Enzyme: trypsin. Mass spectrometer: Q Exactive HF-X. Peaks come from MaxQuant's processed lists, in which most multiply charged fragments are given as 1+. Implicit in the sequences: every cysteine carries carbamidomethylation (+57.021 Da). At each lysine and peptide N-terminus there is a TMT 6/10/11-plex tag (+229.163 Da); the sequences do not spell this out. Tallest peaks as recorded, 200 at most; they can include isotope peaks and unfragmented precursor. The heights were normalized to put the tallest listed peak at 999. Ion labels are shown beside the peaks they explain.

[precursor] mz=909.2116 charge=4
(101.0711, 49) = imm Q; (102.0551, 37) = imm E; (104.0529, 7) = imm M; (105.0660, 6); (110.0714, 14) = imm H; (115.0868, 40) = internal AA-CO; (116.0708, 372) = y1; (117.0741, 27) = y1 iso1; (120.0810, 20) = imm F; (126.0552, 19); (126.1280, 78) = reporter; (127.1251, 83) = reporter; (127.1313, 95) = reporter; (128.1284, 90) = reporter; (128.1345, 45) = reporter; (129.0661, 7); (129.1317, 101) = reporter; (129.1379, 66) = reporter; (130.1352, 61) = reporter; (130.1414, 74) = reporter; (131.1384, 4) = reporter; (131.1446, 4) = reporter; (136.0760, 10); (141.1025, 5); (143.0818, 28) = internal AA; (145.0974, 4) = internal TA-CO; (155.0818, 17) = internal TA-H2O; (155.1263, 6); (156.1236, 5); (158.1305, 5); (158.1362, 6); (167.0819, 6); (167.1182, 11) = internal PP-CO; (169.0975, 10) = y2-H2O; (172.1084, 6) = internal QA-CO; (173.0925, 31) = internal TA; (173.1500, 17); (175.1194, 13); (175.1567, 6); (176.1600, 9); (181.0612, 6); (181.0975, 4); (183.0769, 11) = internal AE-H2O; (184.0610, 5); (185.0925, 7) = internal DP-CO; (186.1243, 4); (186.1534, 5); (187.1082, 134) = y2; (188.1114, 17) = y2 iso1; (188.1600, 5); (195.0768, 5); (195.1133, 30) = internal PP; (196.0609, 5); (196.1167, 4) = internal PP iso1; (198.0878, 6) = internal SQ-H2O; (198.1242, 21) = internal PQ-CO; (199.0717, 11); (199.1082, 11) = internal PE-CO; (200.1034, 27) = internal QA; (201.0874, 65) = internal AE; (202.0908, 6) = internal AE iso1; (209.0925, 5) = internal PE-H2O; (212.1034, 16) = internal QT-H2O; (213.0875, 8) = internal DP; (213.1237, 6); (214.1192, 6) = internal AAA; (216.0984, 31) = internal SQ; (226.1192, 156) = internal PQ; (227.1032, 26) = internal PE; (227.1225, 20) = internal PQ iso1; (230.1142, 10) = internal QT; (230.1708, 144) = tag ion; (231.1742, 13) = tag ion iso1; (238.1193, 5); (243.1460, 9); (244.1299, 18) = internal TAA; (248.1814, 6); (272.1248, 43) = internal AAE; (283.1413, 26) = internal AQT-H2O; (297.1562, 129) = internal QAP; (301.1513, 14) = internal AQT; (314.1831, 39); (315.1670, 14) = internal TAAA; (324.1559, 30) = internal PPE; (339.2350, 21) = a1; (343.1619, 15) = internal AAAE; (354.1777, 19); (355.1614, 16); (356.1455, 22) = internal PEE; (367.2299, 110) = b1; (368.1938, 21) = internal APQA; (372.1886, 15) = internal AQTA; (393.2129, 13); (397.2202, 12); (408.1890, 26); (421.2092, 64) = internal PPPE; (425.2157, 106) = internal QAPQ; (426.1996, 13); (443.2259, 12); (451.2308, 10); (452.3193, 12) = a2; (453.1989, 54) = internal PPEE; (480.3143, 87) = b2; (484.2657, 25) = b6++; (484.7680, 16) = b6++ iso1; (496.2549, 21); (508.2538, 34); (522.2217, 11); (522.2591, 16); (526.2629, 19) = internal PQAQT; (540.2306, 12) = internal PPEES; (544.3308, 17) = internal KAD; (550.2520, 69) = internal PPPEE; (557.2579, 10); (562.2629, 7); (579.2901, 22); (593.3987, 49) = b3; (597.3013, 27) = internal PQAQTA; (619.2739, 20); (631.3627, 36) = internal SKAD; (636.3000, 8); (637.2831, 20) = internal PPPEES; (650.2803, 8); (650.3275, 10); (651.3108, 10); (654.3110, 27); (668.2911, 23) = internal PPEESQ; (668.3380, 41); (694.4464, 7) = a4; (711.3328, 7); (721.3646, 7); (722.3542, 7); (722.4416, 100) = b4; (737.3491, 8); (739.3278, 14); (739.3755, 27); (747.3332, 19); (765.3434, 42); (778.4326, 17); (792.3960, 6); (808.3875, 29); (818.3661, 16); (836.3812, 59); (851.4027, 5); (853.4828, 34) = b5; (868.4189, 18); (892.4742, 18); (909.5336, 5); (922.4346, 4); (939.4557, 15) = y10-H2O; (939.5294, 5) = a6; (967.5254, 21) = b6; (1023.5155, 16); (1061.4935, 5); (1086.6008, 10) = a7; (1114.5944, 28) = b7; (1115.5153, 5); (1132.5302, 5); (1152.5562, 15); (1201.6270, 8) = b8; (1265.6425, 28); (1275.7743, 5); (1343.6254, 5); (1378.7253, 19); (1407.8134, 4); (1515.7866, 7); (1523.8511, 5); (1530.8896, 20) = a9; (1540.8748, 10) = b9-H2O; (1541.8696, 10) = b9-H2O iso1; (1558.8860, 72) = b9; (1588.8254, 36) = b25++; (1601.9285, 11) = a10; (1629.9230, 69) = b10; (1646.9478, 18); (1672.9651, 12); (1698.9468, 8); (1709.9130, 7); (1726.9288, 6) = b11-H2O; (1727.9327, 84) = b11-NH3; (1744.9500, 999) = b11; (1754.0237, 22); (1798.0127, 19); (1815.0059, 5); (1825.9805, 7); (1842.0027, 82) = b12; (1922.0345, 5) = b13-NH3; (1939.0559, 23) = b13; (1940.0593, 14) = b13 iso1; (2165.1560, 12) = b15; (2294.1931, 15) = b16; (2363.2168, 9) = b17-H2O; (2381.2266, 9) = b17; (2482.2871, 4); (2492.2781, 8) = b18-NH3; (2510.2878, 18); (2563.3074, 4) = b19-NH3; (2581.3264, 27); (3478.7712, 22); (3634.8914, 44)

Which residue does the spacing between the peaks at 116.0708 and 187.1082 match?
A gap of 71.0374 fits alanine (A), residue mass 71.0371.

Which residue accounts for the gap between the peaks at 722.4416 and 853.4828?
Observed 131.0412, residue mass 131.0405, matched to methionine (M).

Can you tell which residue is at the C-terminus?
P, that is, proline.

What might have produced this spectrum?
HILEMNFSKADPPPEESQAPQAQTAAAEAP
Confidence: 0.99

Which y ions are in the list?
y1 and y2.

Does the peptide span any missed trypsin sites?
The sequence shows 1: after K9.